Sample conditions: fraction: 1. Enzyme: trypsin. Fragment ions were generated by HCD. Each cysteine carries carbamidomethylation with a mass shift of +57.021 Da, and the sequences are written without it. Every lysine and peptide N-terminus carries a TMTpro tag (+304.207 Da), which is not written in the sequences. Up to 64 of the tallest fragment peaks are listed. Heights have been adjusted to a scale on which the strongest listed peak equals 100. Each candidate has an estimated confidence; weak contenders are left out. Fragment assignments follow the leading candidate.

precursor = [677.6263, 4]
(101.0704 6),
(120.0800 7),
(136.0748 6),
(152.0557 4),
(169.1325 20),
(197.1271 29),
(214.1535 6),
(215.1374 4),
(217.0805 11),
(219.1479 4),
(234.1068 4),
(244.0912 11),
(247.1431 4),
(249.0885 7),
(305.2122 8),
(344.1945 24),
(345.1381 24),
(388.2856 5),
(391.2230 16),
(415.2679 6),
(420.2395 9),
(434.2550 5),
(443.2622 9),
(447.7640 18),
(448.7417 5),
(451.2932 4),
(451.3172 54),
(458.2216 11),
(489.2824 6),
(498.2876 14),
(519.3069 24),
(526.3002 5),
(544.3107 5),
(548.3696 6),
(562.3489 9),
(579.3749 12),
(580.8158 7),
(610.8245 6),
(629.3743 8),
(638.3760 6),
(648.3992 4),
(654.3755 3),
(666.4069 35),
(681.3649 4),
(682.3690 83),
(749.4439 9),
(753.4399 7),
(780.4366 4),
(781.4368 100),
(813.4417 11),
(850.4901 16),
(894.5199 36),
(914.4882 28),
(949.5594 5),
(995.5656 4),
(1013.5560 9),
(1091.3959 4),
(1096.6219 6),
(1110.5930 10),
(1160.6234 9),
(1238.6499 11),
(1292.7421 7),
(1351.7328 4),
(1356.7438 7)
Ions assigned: y1 (451.3172); y2 (579.3749); y3 (666.4069); y4 (813.4417); y5 (914.4882); y6 (1013.5560); y7 (1160.6234); y7++ (580.8158); y9 (1356.7438); b1 (420.2395); b2 (519.3069); b3 (682.3690); b4 (781.4368); b5 (894.5199); b6 (995.5656); b7 (1110.5930); b8 (1238.6499); b9 (1351.7328); y2-NH3 (562.3489); y3-H2O (648.3992); y4-CH4SO (749.4439); y5-CH4SO (850.4901); y5-H2O++ (448.7417); y6-CH4SO (949.5594); y7-CH4SO (1096.6219); y9-CH4SO (1292.7421); a3 (654.3755); a4 (753.4399); int PV-CO (169.1325); int PV (197.1271); int IT (215.1374); int TD (217.0805); int VF-CO (219.1479); int DQ (244.0912); int VF (247.1431); int TM[Oxidation] (249.0885); int PVF (344.1945); int TDQ (345.1381); int PVFV (443.2622); int ITDQ (458.2216); int PVFVT (544.3107); immonium Q (101.0704); immonium F (120.0800); immonium Y (136.0748); whole tag (305.2122)
Matches:
1. DVYVITDQIPVFVTM[Oxidation]SQK: almost certain, 99%
Mods: oxidation on M15
Theoretical neutral mass: 2706.4799 Da
Precursor error: -1.4 ppm
Explained intensity: 84%
Precursor neutral mass: 2706.476 Da
Order not shown by the fragments: P10-V11